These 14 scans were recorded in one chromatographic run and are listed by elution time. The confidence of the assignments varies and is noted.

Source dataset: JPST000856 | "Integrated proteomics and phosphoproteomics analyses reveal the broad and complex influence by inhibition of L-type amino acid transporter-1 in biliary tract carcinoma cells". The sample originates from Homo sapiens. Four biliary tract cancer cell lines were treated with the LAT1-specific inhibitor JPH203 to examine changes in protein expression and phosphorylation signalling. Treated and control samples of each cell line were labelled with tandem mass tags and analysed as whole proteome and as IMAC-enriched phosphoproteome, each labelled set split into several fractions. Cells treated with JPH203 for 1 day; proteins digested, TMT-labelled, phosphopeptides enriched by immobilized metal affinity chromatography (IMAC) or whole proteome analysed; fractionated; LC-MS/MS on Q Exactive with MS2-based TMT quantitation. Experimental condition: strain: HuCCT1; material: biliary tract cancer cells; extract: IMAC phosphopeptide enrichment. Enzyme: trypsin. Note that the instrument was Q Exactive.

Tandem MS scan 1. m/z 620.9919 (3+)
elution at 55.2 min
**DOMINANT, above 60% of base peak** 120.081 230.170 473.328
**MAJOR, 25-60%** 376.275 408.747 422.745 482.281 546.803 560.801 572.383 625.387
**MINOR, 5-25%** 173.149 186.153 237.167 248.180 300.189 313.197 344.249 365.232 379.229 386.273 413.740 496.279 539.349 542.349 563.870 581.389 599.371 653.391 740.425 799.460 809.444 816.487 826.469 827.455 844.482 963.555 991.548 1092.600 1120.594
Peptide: (+229.16)-RGLNSSFETS(+79.97)PK(+229.16)
Match confidence: 95%
Source protein: Serine/threonine-protein kinase VRK3 (VRK3, Q8IV63)
Measured neutral mass: 1859.954 Da
Matched peaks: immonium F at 120.081, whole tag at 230.170, y2++ at 237.167, y1 at 376.275, b5++ at 379.229, b1 at 386.273, b6-H2O++ at 413.740, b6++ at 422.745, y2 at 473.328, b7++ at 496.279, b3-NH3 at 539.349, y3-H3PO4 at 542.349, b8++ at 560.801, b4-NH3 at 653.391, b5-NH3 at 740.425, a6 at 816.487, b6-H2O at 826.469, b6-NH3 at 827.455, b6 at 844.482, a7 at 963.555, b7 at 991.548, a8 at 1092.600, b8 at 1120.594

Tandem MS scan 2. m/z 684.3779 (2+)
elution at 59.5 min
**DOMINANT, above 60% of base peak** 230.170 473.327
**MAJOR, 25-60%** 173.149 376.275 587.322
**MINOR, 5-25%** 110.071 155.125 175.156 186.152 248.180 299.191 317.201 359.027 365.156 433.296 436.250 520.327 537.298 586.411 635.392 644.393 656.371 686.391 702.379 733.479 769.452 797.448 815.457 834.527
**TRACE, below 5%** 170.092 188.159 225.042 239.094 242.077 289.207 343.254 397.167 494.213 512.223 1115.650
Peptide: (+229.16)-S(+79.97)HTFLPK(+229.16)
Match confidence: 98%
Source protein: 2',3'-cyclic-nucleotide 3'-phosphodiesterase (CNP, P09543)
Measured neutral mass: 1366.741 Da
Matched peaks: immonium H at 110.071, whole tag at 230.170, y1 at 376.275, b1 at 397.167, b2-H3PO4 at 436.250, y2 at 473.327, b3-H3PO4 at 537.298, y3 at 586.411, p-H3PO4++ at 635.392, y4 at 733.479, b5-H3PO4 at 797.448, y5 at 834.527

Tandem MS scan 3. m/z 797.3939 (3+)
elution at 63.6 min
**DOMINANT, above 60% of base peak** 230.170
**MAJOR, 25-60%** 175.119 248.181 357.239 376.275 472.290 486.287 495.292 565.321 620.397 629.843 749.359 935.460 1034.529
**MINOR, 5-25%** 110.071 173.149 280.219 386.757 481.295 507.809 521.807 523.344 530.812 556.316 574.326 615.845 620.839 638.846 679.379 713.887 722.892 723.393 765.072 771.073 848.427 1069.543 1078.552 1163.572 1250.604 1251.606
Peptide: (+229.16)-K(+229.16)GS(+79.97)SGNASEVSVAC(+57.02)LTER
Match confidence: 80%
Competing matches: (+229.16)-K(+229.16)GSS(+79.97)GNASEVSVAC(+57.02)LTER, 10%
Source protein: Cytospin-A (SPECC1L, Q69YQ0)
Measured neutral mass: 2389.160 Da
Matched peaks (first sequence): y1 at 175.119, whole tag at 230.170, b3-H3PO4++ at 357.239, b6-H3PO4++ at 486.287, b7-H3PO4++ at 521.807, b8-H3PO4++ at 565.321, b9-H3PO4++ at 629.843, b10-H3PO4++ at 679.379, b11-H3PO4++ at 722.892, b11-H3PO4++ isotope at 723.393, y6 at 749.359, y7 at 848.427, y8 at 935.460, y9 at 1034.529, b6 at 1069.543, y10 at 1163.572, y11 at 1250.604, y11 isotope at 1251.606

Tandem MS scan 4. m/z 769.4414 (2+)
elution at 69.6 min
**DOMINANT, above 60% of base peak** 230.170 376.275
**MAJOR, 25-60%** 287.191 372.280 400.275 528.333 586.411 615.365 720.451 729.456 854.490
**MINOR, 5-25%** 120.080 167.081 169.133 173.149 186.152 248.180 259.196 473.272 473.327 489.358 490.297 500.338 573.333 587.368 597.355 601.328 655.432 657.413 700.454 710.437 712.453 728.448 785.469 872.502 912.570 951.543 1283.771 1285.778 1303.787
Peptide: (+229.16)-GIQSLGS(+79.97)PIK(+229.16)
Match confidence: 99%
Source protein: Sciellin (SCEL, O95171)
Measured neutral mass: 1536.868 Da
Matched peaks: whole tag at 230.170, a1 at 259.196, b1 at 287.191, a2 at 372.280, y1 at 376.275, b2 at 400.275, y2 at 489.358, a3 at 500.338, b3 at 528.333, y3 at 586.411, a4 at 587.368, b4-H2O at 597.355, b4 at 615.365, y4-H3PO4 at 655.432, a5 at 700.454, b5-H2O at 710.437, y5-H3PO4 at 712.453, p-H3PO4++ at 720.451, b5 at 728.448, b6 at 785.469, b7-H3PO4 at 854.490, y7-H3PO4 at 912.570, b8-H3PO4 at 951.543

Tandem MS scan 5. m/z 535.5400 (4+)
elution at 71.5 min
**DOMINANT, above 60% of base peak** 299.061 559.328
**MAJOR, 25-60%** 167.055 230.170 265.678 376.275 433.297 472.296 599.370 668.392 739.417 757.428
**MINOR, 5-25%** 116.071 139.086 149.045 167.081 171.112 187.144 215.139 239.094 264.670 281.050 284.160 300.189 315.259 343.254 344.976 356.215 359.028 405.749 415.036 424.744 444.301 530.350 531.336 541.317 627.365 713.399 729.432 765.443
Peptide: (+229.16)-LESPTVSTLTPSS(+79.97)PGK(+229.16)
Match confidence: 90%
Source protein: Pyrroline-5-carboxylate reductase 2 (PYCR2, Q96C36)
Measured neutral mass: 2138.131 Da
Matched peaks: internal-TL-CO at 187.144, internal-TL at 215.139, whole tag at 230.170, y3++ at 265.678, y4-H3PO4++ at 300.189, a1 at 315.259, b1 at 343.254, y1 at 376.275, y2 at 433.297, a2 at 444.301, b2 at 472.296, y3 at 530.350, a3 at 531.336, b3-H2O at 541.317, b3 at 559.328, y4-H3PO4 at 599.370, a5 at 729.432, b5-H2O at 739.417, b5 at 757.428

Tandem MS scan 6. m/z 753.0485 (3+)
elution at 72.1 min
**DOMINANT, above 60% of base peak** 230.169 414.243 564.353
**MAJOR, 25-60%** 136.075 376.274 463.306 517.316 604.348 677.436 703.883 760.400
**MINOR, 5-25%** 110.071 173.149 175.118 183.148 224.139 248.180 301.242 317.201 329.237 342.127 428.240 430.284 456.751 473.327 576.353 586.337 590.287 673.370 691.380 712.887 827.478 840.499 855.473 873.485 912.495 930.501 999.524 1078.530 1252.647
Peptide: (+229.16)-SLSSSS(+79.97)IGSNSTYLTSK(+229.16)
Match confidence: 90%
Source protein: Adhesion G-protein coupled receptor G6 (ADGRG6, Q86SQ4)
Measured neutral mass: 2256.124 Da
Matched peaks: immonium Y at 136.075, whole tag at 230.169, b1 at 317.201, y1 at 376.274, b2 at 430.284, y2 at 463.306, b3 at 517.316, y3 at 564.353, a4 at 576.353, b4-H2O at 586.337, b4 at 604.348, b5-H2O at 673.370, y4 at 677.436, b5 at 691.380, b6-H3PO4 at 760.400, y5 at 840.499, b7-H3PO4 at 873.485, b8-H3PO4 at 930.501

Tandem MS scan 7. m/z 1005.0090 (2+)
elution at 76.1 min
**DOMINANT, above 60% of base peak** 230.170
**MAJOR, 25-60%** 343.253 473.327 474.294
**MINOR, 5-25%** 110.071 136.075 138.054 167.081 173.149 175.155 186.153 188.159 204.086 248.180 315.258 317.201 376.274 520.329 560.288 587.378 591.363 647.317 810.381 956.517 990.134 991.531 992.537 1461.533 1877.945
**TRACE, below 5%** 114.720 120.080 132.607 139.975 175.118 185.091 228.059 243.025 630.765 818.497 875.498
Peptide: (+229.16)-LMLSTSEYSQS(+79.97)PK(+229.16)
Match confidence: 65%
Competing matches: (+229.16)-LMLSTSEY(+79.97)SQSPK(+229.16), 15%; (+229.16)-LMLSTSEYS(+79.97)QSPK(+229.16), 15%
Source protein: TP53-binding protein 1 (TP53BP1, Q12888)
Measured neutral mass: 2008.003 Da
Matched peaks (first sequence): immonium Y at 136.075, whole tag at 230.170, a1 at 315.258, b1 at 343.253, y1 at 376.274, y2 at 473.327, b2 at 474.294, b3 at 587.378, b7 at 991.531, b7 isotope at 992.537

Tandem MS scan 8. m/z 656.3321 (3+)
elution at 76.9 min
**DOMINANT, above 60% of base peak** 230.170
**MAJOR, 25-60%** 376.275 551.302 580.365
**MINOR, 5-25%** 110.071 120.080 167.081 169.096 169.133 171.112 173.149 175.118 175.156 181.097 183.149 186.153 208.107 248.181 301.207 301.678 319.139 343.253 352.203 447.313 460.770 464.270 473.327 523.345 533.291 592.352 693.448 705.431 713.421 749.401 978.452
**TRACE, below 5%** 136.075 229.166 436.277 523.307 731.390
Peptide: (+229.16)-AYSPTC(+57.02)S(+79.97)PTLGFK(+229.16)
Match confidence: 90%
Competing matches: (+229.16)-AYSPTC(+57.02)SPT(+79.97)LGFK(+229.16), 5%
Source protein: Transcription factor Gibbin (AHDC1, Q5TGY3)
Measured neutral mass: 1965.974 Da
Matched peaks (first sequence): immonium F at 120.080, immonium Y at 136.075, internal-LG at 171.112, whole tag at 230.170, b1 at 301.207, y1 at 376.275, a2 at 436.277, b2 at 464.270, a3 at 523.307, y2 at 523.345, b3-H2O at 533.291, b3 at 551.302, y3 at 580.365, y4 at 693.448, b5-H2O at 731.390, b5 at 749.401, b7-H3PO4 at 978.452

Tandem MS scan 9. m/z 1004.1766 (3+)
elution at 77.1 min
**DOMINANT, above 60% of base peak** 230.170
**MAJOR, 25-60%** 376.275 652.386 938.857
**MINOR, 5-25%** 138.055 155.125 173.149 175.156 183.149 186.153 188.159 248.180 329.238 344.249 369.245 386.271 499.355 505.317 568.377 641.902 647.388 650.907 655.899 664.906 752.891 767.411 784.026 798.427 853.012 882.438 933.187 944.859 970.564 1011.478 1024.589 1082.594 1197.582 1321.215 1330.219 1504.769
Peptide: (+229.16)-RLS(+79.97)S(+79.97)ASTGK(+229.16)PPLSVEDDFEK(+229.16)
Match confidence: 25%
Competing matches: (+229.16)-RLS(+79.97)SAS(+79.97)TGK(+229.16)PPLSVEDDFEK(+229.16), 20%; (+229.16)-RLS(+79.97)SAST(+79.97)GK(+229.16)PPLSVEDDFEK(+229.16), 15%; (+229.16)-RLSS(+79.97)AS(+79.97)TGK(+229.16)PPLSVEDDFEK(+229.16), 15%; other, 25%
Measured neutral mass: 3009.508 Da
Matched peaks (first sequence): whole tag at 230.170, y1 at 376.275, b1 at 386.271, b2 at 499.355, y2 at 505.317, b3-H3PO4 at 568.377, y3 at 652.386, y11++ at 752.891, y4 at 767.411, y5 at 882.438, y6 at 1011.478, y8 at 1197.582, y11 at 1504.769

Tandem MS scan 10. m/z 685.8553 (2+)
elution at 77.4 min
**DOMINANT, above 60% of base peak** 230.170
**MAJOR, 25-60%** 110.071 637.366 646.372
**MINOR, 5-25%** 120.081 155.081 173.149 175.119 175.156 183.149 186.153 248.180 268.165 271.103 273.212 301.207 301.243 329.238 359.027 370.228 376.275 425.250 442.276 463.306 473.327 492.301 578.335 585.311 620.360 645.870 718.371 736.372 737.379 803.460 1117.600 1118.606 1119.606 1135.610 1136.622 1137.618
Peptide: (+229.16)-AS(+79.97)FSNLPGLR
Match confidence: 75%
Competing matches: (+229.16)-ASFS(+79.97)NLPGLR, 20%
Source protein: G-protein-signaling modulator 2 (GPSM2, P81274)
Measured neutral mass: 1369.696 Da
Matched peaks (first sequence): immonium F at 120.081, y1 at 175.119, whole tag at 230.170, a1 at 273.212, b1 at 301.207, b2-H3PO4 at 370.228, y4-NH3 at 425.250, y4 at 442.276, b5-H3PO4 at 718.371

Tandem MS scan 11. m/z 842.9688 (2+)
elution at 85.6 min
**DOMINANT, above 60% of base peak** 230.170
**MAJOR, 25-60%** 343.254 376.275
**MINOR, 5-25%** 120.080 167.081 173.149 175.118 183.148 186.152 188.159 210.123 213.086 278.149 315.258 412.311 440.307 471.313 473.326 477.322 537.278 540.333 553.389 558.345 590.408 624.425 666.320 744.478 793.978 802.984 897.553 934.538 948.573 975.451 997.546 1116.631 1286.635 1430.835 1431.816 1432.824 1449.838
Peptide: (+229.16)-LQS(+79.97)LTENLTK(+229.16)
Match confidence: 75%
Competing matches: (+229.16)-LQSLT(+79.97)ENLTK(+229.16), 25%
Source protein: Desmoplakin (DSP, P15924)
Measured neutral mass: 1683.923 Da
Matched peaks (first sequence): whole tag at 230.170, a1 at 315.258, b1 at 343.254, y1 at 376.275, b2 at 471.313, y2 at 477.322, b3-H3PO4 at 540.333, y3 at 590.408, p-H3PO4++ at 793.978, y6 at 934.538, b7-H3PO4 at 997.546

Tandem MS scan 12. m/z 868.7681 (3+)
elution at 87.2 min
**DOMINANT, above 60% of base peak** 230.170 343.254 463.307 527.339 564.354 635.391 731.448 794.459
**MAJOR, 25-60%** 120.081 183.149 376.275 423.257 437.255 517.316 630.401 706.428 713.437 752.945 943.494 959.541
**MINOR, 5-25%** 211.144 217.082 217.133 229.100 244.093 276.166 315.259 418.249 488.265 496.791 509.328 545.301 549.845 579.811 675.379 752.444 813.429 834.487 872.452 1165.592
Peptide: (+229.16)-STVLTPMFVETQAS(+79.97)QGTLQTR
Match confidence: 50%
Competing matches: (+229.16)-STVLTPMFVETQASQGTLQT(+79.97)R, 35%; other, 15%
Source protein: DNA-dependent protein kinase catalytic subunit (PRKDC, P78527)
Measured neutral mass: 2603.282 Da
Matched peaks (first sequence): immonium F at 120.081, whole tag at 230.170, y2 at 276.166, b2 at 418.249, b3 at 517.316, b4 at 630.401, y6 at 675.379, b5-H2O at 713.437, b5 at 731.448, y8-H3PO4 at 872.452, y9-H3PO4 at 943.494, b7 at 959.541

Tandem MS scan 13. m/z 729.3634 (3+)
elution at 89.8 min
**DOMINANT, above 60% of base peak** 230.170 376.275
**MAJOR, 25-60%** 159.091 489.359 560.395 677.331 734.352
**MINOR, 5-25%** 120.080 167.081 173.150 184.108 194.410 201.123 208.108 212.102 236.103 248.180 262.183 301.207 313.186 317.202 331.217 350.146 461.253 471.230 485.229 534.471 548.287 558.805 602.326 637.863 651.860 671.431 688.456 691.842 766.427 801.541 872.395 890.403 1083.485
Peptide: (+229.16)-SSGSEGSS(+79.97)PNWLQALK(+229.16)
Match confidence: 80%
Competing matches: (+229.16)-SSGSEGS(+79.97)SPNWLQALK(+229.16), 10%
Source protein: 182 kDa tankyrase-1-binding protein (TNKS1BP1, Q9C0C2)
Measured neutral mass: 2185.068 Da
Matched peaks (first sequence): immonium W at 159.091, internal-PN-CO at 184.108, internal-PN at 212.102, whole tag at 230.170, internal-LQA at 313.186, b1 at 317.202, y1 at 376.275, b3 at 461.253, y2 at 489.359, b4 at 548.287, y3 at 560.395, y4-NH3 at 671.431, b5 at 677.331, y4 at 688.456, b6 at 734.352, y5 at 801.541, b8-H3PO4 at 890.403

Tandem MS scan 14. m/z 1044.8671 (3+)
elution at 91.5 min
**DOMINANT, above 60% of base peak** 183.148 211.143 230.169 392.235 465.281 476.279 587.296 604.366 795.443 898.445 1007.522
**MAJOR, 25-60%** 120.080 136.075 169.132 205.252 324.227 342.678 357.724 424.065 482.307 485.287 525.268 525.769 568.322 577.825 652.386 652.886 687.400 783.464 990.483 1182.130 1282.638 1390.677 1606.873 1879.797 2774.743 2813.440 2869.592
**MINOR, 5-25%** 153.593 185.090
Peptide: (+229.16)-VTQRS(+79.97)VS(+79.97)PSPVPLLFQPDQNAPPIR
Match confidence: 70%
Competing matches: (+229.16)-VTQRS(+79.97)VSPS(+79.97)PVPLLFQPDQNAPPIR, 15%; other, 15%
Measured neutral mass: 3131.579 Da
Matched peaks (first sequence): immonium F at 120.080, whole tag at 230.169, internal-PLL at 324.227, b4++ at 357.724, b5-H3PO4++ at 392.235, y4-NH3 at 465.281, y4 at 482.307, b7-H3PO4++ at 525.268, b7-H3PO4++ isotope at 525.769, b5-H3PO4 at 783.464, y7 at 795.443, y9 at 1007.522, y11 at 1282.638